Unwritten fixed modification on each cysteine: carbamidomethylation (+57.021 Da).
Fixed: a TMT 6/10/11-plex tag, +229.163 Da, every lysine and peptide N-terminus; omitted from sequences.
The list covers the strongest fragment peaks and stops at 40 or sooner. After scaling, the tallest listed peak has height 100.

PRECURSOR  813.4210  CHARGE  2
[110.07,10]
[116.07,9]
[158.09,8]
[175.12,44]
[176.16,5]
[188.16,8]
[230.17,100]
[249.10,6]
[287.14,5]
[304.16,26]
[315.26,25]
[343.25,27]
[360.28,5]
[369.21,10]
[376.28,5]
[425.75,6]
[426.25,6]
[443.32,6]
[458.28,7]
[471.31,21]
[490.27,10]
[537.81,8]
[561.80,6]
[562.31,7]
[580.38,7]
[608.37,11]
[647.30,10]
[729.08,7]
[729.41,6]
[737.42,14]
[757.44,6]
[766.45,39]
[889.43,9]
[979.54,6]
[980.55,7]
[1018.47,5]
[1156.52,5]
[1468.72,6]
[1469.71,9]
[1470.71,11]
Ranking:
  IQHELEE(+14.02)AEER (0.40)
  LQHELEE(+14.02)AEER (0.40)
  IQHELEEAE(+14.02)ER (0.05)
Peak identities for the first candidate:
230.17,tag ion
175.12,y1
343.25,b1
304.16,y2
315.26,a1
471.31,b2
737.42,b4
608.37,b3
490.27,b6^2
110.07,immonium H
647.30,y5
889.43,y7
158.09,y1-17
562.31,b7^2 M+1
580.38,a3
980.55,b6 M+1
979.54,b6
426.25,b5^2 M+1
425.75,b5^2
561.80,b7^2
443.32,a2
287.14,y2-17
1018.47,y8

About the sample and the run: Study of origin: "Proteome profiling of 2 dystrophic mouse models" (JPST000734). Derived from Mus musculus. Recorded for this sample: strain: C57BL/6 background; material: tibialis anterior muscle; health: mixed: healthy and Duchenne muscular dystrophy models; time: 16 weeks of age; multiplexed genotypes: wild type, mdx, mdx52 (3 mice each); fraction: IEF fraction 51. Proteins were digested with trypsin. Fragmentation was carried out by HCD, with Q Exactive as the instrument.